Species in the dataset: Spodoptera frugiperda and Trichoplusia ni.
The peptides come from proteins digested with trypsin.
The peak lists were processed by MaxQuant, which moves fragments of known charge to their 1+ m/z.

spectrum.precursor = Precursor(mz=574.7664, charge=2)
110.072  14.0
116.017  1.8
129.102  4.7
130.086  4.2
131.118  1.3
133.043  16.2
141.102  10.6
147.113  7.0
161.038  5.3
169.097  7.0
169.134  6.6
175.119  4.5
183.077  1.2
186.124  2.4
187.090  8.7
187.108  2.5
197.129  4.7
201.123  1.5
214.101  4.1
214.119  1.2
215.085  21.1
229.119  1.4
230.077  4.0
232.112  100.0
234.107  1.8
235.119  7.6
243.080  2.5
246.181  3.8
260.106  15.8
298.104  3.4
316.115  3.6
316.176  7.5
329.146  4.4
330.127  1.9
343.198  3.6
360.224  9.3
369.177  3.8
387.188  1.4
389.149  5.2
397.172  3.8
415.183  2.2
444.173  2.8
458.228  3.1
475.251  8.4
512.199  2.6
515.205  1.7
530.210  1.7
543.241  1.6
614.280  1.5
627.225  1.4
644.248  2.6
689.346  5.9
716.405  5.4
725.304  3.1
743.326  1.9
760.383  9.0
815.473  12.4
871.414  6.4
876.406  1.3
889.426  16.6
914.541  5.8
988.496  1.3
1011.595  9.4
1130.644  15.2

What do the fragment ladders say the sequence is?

The 2+ precursor ion, m/z 574.7664, has neutral mass 1147.518 Da.

Reading the y ions from the C-terminus, with water plus a proton (19.018) as the start:
y1 147.113: +128.095 = K
y2 246.181: +99.068 = V
y3 360.224: +114.043 = N
y4 475.251: +115.027 = D
y6 689.346: +214.095 = a gap, perhaps D + V
y7 760.383: +71.037 = A
y8 889.426: +129.043 = E
y9 988.496: +99.070 = V
Going from the last y ion to the whole peptide (MH+): 160.03 = C(+57.02)

With a proton (1.007) as the starting point, the b ladder from the N-terminus reads:
b2 260.106: +259.099 = a gap, perhaps C(+57.02) + V, or M + Q
b3 389.149: +129.043 = E

Reading, N- to C-terminus: C(+57.02)VEA<gap 214.095>DNVK (unresolved stretches are given as masses).

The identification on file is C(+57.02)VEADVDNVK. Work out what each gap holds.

DV weighs 214.095, for the gap of 214.095.
Its calculated mass is 1147.518 Da, and the precursor gives 1147.518.

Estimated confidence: secure
Annotated peaks: 129.10 (y1-H2O), 130.09 (y1-NH3), 133.04 (a1), 147.11 (y1), 186.12 (int. NV-CO), 201.12 (int. VE-CO), 214.12 (int. NV), 229.12 (int. VE), 230.08 (int. DN), 232.11 (a2), 246.18 (y2), 260.11 (b2), 298.10 (int. EAD-H2O), 316.12 (int. EAD), 329.15 (int. VDN), 330.13 (int. DVD), 343.20 (y3-NH3), 360.22 (y3), 389.15 (b3), 415.18 (int. VEAD), 444.17 (int. DVDN), 458.23 (y4-NH3), 475.25 (y4), 689.35 (y6), 760.38 (y7), 871.41 (y8-H2O), 889.43 (y8), 988.50 (y9)